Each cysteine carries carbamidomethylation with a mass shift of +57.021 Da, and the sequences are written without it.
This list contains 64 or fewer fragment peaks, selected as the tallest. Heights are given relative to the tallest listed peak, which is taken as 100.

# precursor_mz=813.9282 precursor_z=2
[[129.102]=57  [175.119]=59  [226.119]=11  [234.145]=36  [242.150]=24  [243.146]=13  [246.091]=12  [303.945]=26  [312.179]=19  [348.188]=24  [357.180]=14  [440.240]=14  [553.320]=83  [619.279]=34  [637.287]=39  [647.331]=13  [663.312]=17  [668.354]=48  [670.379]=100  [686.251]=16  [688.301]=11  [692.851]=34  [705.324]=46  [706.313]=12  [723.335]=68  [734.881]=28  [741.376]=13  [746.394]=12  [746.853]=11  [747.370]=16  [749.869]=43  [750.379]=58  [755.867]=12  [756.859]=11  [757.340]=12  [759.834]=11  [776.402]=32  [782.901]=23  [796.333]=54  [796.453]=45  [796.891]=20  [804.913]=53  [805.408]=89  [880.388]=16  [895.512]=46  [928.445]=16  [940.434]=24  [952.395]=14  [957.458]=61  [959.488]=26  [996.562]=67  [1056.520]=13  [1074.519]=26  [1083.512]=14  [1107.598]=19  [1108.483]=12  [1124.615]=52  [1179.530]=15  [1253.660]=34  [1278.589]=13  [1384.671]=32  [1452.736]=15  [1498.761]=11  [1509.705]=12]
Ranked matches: {"KNMEQTVKDLQHR": "highly likely"}
Modifications: none
Molecular formula: C67H115N23O22S
Monoisotopic mass: 1625.8308 Da
Precursor mass error: +6.8 ppm
Matched intensity: 46%
Backbone bonds with an ion: 12 of 12
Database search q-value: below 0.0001
Order not shown by the fragments: none
Ions assigned: 175.12 = y1; 226.12 = b2-NH3; 242.15 = int. LQ; 243.15 = b2; 246.09 = int. NM; 312.18 = y2; 357.18 = int. DLQ; 440.24 = y3; 553.32 = y4; 668.35 = y5; 692.85 = y11++; 741.38 = y12-NH3++; 749.87 = y12++; 796.45 = y6; 804.91 = parent-H2O++; 805.41 = parent-NH3++; 895.51 = y7; 959.49 = b8; 996.56 = y8; 1056.52 = b9-H2O; 1074.52 = b9; 1107.60 = y9-NH3; 1124.62 = y9; 1253.66 = y10; 1452.74 = b12; 1498.76 = y12

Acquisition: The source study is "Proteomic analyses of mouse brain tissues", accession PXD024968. Sample origin: Mus musculus. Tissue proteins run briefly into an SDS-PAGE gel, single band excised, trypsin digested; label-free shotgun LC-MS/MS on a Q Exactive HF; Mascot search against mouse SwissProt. The proteins underwent trypsin digestion. Mass spectrometer Q Exactive HF, fragmentation HCD.